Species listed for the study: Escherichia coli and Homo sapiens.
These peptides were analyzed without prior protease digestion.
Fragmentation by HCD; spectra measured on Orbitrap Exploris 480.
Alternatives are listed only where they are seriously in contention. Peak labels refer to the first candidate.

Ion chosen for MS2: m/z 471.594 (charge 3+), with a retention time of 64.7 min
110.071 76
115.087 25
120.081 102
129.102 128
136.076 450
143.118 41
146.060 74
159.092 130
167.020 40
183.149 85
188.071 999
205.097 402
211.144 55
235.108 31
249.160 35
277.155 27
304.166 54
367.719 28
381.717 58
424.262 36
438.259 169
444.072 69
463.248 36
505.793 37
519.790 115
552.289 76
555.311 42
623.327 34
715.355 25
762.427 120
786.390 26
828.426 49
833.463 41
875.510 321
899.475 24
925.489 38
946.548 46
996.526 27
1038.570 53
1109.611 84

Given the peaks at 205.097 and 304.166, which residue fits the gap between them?
A gap of 99.069 fits valine (V), residue mass 99.068.

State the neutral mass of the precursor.
The expression (m/z − 1.00728) × 3 evaluates to 1411.760 Da.

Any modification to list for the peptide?
None.

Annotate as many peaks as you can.
205.097,y1
304.166,y2
552.289,b6
762.427,b8
381.717,b8^2
875.510,b9
438.259,b9^2
1038.570,b10
519.790,b10^2
1109.611,b11
555.311,b11^2
183.149,PI-CO internal
211.144,PI internal
235.108,YA internal
249.160,LY-CO internal
277.155,LY internal
110.071,imm(H)
136.076,imm(Y)
159.092,imm(W)

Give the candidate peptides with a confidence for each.
SKGHAAPILYAVW
Probability correct: 99%

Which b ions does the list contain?
b6, b8, b9, b10 and b11.

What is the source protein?
Transketolase (TKT, P29401, Homo sapiens), residues 74 to 86.

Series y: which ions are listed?
y1 and y2.